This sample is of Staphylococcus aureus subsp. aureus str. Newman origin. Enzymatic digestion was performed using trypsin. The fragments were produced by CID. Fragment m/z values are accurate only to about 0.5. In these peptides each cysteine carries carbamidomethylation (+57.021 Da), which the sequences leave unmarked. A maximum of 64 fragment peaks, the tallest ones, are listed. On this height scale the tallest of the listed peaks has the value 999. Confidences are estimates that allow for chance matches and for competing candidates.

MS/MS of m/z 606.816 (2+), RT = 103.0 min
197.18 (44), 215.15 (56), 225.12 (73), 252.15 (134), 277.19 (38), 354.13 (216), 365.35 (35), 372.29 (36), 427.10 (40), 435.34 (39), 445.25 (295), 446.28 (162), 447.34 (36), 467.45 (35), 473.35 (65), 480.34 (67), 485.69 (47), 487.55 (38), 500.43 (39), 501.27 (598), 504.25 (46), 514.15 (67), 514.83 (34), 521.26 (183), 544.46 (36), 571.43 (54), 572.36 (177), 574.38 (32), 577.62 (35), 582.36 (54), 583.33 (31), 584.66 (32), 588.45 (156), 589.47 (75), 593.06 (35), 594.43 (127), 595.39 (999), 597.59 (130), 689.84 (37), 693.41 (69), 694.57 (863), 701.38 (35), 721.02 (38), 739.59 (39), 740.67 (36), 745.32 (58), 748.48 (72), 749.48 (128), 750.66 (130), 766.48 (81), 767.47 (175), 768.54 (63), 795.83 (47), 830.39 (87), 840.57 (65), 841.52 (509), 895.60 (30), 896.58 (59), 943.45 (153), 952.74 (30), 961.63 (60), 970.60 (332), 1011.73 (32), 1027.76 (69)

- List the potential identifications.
  * EIEFVDDLPK[Label:13C(6)15N(2)] (0.99)

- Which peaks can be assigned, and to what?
  215.15 (a2), 225.12 (b2-H2O), 252.15 (y2), 354.13 (b3-H2O), 365.35 (y3), 372.29 (b3), 480.34 (y4), 501.27 (b4-H2O), 595.39 (y5), 694.57 (y6), 830.39 (b7-H2O), 841.52 (y7), 943.45 (b8-H2O), 961.63 (b8), 970.60 (y8)

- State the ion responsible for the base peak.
  The m/z 595.39 peak is y5, meaning the last 5 residues (DDLPK), charge 1+.

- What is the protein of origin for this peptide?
  Putative long chain fatty acid-CoA ligase VraA (NWMN_2506, A0A0H3KAL4), residues 503 to 512.

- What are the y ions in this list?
  y2, y3, y4, y5, y6, y7 and y8.

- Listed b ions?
  b3 and b8.